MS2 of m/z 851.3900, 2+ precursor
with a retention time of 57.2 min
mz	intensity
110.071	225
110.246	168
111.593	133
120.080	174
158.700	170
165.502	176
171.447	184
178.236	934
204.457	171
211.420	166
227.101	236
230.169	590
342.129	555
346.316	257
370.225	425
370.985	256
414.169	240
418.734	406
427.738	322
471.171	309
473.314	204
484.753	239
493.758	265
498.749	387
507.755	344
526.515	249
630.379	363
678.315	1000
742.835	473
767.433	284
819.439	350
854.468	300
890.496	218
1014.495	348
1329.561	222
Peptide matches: {"[+229.1629]-LTWHSC[+57.0215]PEDEAQ": "firm"}
Modifications: a TMT 6/10/11-plex tag on the N-terminus and carbamidomethylation on C6
Elemental formula: C70[13C]4H109N18[15N]O25S
Calculated mass: 1700.7667 Da
Explained intensity: 46%
Taxon: Felis catus
Observed mass: 1700.765 Da
Annotated peaks: 630.379 b3, 767.433 b4, 854.468 b5, 1014.495 b6, 507.755 b6^2, 678.315 b9^2, 742.835 b10^2, 498.749 b6-H2O^2, 342.129 int PED, 471.171 int PEDE, 110.071 immonium H, 230.169 cleaved tag

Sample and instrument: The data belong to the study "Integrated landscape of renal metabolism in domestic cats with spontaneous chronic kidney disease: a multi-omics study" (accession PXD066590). Sampled organism(s): Felis catus. Conditions of this sample: material: kidney cortex. Protease used: trypsin. Instrument = Orbitrap Fusion Lumos.